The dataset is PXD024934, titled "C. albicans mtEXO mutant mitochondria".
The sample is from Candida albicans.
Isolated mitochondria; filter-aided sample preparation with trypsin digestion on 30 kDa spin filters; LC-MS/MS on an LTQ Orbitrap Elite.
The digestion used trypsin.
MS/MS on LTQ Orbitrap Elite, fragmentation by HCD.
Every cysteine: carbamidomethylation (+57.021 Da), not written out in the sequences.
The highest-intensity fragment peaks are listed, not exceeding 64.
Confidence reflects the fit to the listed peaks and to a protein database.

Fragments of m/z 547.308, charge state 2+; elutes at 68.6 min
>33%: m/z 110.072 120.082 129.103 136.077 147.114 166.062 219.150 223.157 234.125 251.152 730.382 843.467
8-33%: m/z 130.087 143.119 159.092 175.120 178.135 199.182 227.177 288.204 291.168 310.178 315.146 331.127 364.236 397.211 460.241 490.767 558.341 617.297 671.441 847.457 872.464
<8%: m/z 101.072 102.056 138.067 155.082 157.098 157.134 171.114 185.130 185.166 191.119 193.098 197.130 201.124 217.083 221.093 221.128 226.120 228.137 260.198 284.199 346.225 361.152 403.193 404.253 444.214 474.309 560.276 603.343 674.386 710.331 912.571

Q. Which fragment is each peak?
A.
- 147.114: y1 +K
- 310.178: y2 +Y
- 397.211: y3 +S
- 560.276: y4 +Y
- 617.297: y5 +G
- 730.382: y6 +L
- 843.467: y7 +I
- 490.767: y8^2 +H
- 251.152: b2 +IH
- 364.236: b3 +I
- 129.103: y1-H2O
- 130.087: y1-NH3
- 346.225: b3-H2O
- 223.157: a2
- 143.119: int. LG-CO
- 171.114: int. LG
- 193.098: int. GY-CO
- 199.182: int. IL-CO
- 221.093: int. GY
- 227.177: int. IL
- 284.199: int. ILG
- 110.072: imm. H
- 136.077: imm. Y

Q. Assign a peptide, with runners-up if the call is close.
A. IHILGYSYK (confident)

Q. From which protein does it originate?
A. SEC14 cytosolic factor (SEC14, P46250), residues 240 to 248.

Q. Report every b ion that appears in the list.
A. b2 and b3.